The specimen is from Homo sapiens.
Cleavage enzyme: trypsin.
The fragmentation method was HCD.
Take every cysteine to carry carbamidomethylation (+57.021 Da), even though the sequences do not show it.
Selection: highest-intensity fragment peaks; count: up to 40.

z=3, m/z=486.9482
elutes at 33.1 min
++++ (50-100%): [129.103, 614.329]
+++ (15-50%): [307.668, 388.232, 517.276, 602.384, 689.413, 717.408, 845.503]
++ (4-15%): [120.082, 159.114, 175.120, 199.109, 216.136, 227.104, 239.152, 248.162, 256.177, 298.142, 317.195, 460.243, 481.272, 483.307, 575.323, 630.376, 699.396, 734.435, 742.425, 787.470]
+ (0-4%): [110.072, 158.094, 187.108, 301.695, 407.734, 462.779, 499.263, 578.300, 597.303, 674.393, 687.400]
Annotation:
* 120.082 = F immonium
* 158.094 = y1-NH3
* 175.120 = y1
* 199.109 = int(PE-CO)
* 216.136 = int(SK)
* 227.104 = int(PE)
* 239.152 = b2-NH3
* 256.177 = b2
* 298.142 = int(PEA)
* 307.668 = y6 2+
* 317.195 = y3
* 388.232 = y4
* 462.779 = b8-H2O 2+
* 481.272 = precursor-NH3 3+
* 483.307 = b4
* 499.263 = y5-H2O
* 517.276 = y5
* 597.303 = y6-NH3
* 602.384 = a5
* 614.329 = y6
* 630.376 = b5
* 689.413 = a6
* 699.396 = b6-H2O
* 717.408 = b6
* 742.425 = y7
* 845.503 = b7
Peptide: VRINFSKPEAAAR
Confidence in the match: secure
Mods: none
Molecular formula: C64H107N21O18
Bond coverage: 9 of 12
Organism: Homo sapiens
Measured neutral mass: 1457.823 Da